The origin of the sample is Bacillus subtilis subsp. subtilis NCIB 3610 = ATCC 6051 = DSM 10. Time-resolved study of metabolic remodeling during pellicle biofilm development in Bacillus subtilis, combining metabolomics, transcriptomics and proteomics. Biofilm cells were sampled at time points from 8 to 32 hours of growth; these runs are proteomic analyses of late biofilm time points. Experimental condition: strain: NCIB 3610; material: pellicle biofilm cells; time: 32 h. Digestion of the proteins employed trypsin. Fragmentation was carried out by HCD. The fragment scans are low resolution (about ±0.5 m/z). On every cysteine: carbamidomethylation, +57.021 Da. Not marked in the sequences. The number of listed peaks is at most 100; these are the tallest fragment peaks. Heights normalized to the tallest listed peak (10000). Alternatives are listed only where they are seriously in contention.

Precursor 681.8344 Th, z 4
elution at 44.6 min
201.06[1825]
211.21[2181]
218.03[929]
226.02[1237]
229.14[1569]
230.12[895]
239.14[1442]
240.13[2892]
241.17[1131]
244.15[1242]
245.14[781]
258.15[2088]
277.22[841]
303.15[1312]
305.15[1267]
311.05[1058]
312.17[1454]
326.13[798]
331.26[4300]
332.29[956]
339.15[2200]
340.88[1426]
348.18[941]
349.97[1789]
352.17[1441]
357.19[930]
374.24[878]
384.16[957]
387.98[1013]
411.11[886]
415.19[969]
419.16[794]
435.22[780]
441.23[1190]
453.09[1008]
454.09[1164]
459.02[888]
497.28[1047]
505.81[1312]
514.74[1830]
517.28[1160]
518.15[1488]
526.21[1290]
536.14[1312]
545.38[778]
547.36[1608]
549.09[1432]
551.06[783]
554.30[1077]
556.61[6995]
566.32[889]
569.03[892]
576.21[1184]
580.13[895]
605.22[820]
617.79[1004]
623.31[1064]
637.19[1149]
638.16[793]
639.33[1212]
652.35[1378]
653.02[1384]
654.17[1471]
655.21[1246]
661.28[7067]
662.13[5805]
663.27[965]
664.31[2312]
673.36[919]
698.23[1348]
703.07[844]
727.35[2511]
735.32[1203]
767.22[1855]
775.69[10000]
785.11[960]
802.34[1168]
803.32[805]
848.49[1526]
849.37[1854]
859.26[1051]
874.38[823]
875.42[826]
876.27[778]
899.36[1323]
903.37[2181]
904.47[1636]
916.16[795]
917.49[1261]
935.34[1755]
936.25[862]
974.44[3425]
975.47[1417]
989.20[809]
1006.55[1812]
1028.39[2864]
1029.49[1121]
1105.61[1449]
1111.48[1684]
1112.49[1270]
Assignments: y2 +HR (312.17); y4 +LT (526.21); y6 +FE (802.34); y7 +T (903.37); y8 +A (974.44); y9 +H (1111.48); y9^2+ (556.61); y11^2+ +PL (661.28); y13^2+ +PM (775.69); b2 +HT (239.14); b3 +I (352.17); b4 +T (453.09); b5 +T (554.30); b7 +SG (698.23); b9 +SN (899.36); b10 +E (1028.39); b4-H2O (435.22); y8 iso1 (975.47); b10 iso1 (1029.49); y9 iso1 (1112.49)
Shortlist:
  HTITTSGSNEFPMPLHATFELTHR [confident]
Formula: C120H182N34O37S; Calculated monoisotopic mass: 2723.3126 Da; Share of listed intensity explained: 32%; Backbone bonds with an ion: 15 of 23; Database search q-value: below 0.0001; Protein: Antilisterial bacteriocin subtilosin biosynthesis protein AlbA (albA, P71011)